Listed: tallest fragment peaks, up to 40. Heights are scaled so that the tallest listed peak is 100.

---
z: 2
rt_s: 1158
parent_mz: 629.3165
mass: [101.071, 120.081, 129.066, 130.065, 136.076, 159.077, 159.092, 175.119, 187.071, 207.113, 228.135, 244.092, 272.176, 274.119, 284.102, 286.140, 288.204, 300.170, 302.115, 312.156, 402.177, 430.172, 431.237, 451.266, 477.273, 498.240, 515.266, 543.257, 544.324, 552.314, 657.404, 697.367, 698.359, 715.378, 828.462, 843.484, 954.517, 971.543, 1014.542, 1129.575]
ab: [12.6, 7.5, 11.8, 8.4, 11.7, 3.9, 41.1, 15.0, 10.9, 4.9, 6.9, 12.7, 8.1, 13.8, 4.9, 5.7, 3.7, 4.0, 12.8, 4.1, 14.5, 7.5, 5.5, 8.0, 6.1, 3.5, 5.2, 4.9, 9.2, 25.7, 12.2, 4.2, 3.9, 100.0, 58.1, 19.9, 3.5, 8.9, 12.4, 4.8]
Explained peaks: 175.119: y1 +R; 288.204: y2 +L; 451.266: y3 +Y; 552.314: y4 +T; 715.378: y5 +Y; 828.462: y6 +L; 1014.542: y7 +W; 1129.575: y8 +D; 129.066: b2 +GA; 244.092: b3 +D; 430.172: b4 +W; 543.257: b5 +L; 697.367: y5-H2O; 101.071: a2; 402.177: a4; 159.077: internal AD-CO; 187.071: internal AD; 272.176: internal WL-CO; 274.119: internal DW-CO; 300.170: internal WL; 302.115: internal DW; 136.076: immonium Y; 159.092: immonium W
Peptide matches:
1) GADWLYTYLR | 50%
2) GADWIYTYLR | 50%
Neutral mass: 1256.618 Da

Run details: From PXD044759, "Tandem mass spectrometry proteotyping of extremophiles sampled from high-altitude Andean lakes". Recorded for this sample: organism: unclassified Chromatiaceae bacterium; strain: isolate SS13; material: cells. Proteins were subjected to digestion with trypsin. Run on Q Exactive HF.